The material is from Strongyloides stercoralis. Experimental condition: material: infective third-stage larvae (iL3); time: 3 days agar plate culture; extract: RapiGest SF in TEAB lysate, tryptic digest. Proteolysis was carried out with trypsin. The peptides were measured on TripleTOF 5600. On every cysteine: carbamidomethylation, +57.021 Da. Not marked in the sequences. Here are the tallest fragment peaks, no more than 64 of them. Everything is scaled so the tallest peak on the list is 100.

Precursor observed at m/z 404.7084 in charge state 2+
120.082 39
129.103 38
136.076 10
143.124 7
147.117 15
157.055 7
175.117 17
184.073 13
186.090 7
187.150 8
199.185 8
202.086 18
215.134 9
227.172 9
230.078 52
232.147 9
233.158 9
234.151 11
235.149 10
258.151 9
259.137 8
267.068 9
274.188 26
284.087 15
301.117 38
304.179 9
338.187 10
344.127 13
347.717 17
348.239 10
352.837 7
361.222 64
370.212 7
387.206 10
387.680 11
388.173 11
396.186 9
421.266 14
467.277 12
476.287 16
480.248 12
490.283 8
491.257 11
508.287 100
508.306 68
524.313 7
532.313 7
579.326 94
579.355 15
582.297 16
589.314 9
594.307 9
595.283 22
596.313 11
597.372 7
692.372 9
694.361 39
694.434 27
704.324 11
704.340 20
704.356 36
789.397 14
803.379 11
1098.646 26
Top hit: NDAFSVR - fairly high
Modified residues: none; Molecular formula: C34H53N11O12; Matched intensity: 42%; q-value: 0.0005; Species: Strongyloides stercoralis
Fragment matches:
- 508.287: y4
- 579.326: y5
- 361.222: y3
- 230.078: b2
- 120.082: imm F
- 694.361: y6
- 301.117: b3
- 274.188: y2
- 175.117: y1
- 284.087: b3-NH3
- 491.257: y4-NH3
- 396.186: p-NH3 2+
- 490.283: y4-H2O